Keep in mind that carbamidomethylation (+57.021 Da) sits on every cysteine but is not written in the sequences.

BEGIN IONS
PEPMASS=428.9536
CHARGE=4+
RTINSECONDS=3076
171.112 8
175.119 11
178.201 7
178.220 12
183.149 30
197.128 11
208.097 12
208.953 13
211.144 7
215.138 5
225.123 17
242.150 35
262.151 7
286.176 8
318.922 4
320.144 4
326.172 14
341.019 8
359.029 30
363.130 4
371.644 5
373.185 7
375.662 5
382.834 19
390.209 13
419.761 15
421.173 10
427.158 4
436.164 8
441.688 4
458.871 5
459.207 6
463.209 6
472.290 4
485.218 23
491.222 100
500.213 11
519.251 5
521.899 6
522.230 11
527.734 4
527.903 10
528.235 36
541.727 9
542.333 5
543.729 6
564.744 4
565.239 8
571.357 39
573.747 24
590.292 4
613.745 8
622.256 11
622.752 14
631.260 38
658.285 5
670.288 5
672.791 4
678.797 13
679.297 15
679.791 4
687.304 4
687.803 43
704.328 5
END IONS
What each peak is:
175.119	y1+ +R
262.151	y2+ +S
390.209	y3+ +Q
519.251	y4+ +E
590.292	y5+ +A
704.328	y6+ +N
436.164	y7++ +E(ca)
500.213	y8++ +K
573.747	y9++ +F
382.834	y9+++
631.260	y10++ +D
421.173	y10+++
687.803	y11++ +L
458.871	y11+++
491.222	y12+++ +P
242.150	b2+ +LQ
373.185	y3-NH3+
687.304	y6-NH3+
427.158	y7-H2O++
564.744	y9-H2O++
565.239	y9-NH3++
622.256	y10-H2O++
622.752	y10-NH3++
678.797	y11-H2O++
225.123	b2-NH3+
183.149	int. PL-CO
211.144	int. PL
326.172	int. PLD
459.207	y11+++ isotope
679.297	y11-H2O++ isotope
Call: LQPLDFKENAEQSR with a calcium ion in place of two protons (+37.947 Da); the site is not settled (prob. 90%)

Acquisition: Sample: Macaca mulatta. The sample: material: depleted plasma; health: cortical injury of primary motor cortex; time: 14 days after injury (before second infusion). Peptides were produced with trypsin as the protease. The fragmentation method was HCD, and the measurements were made on Orbitrap Fusion Lumos.